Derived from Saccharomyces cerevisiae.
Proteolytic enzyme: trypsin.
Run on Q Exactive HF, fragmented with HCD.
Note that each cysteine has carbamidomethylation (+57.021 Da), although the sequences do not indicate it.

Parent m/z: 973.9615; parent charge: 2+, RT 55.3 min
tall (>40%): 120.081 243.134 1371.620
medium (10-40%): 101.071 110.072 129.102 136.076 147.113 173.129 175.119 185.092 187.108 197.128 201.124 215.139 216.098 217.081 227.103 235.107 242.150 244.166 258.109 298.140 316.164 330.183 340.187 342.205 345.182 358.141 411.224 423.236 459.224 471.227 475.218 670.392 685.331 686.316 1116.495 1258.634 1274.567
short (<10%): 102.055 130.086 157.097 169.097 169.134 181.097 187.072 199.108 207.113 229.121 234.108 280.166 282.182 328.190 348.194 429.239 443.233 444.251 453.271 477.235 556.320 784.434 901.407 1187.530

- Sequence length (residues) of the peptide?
  The peptide has 17 residues.

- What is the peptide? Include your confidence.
  1) IEVSFPSASQTDFDFTR - 99%

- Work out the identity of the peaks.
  {"101.071": "immonium Q", "102.055": "immonium E", "120.081": "immonium F", "157.097": "int PS-CO", "169.097": "int VS-H2O", "175.119": "y1", "185.092": "int PS", "187.108": "int VS", "201.124": "int EV-CO", "207.113": "int SF-CO", "215.139": "a2", "216.098": "int SQ", "217.081": "int TD", "229.121": "int EV", "235.107": "int SF", "243.134": "b2", "342.205": "b3", "411.224": "b4-H2O", "423.236": "y3", "429.239": "b4", "685.331": "y5", "686.316": "y12²⁺", "901.407": "y7", "1116.495": "y9", "1187.530": "y10", "1274.567": "y11", "1371.620": "y12"}

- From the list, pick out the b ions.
  b2, b3 and b4.

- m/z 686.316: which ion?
  The peak at m/z 686.316 comes from y12²⁺, that is, the last 12 residues (PSASQTDFDFTR), charge 2+.

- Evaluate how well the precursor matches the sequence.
  Theory gives m/z 973.9602; the error is then +1.4 ppm.

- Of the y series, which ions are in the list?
  y1, y3, y5, y7, y9, y10, y11 and y12.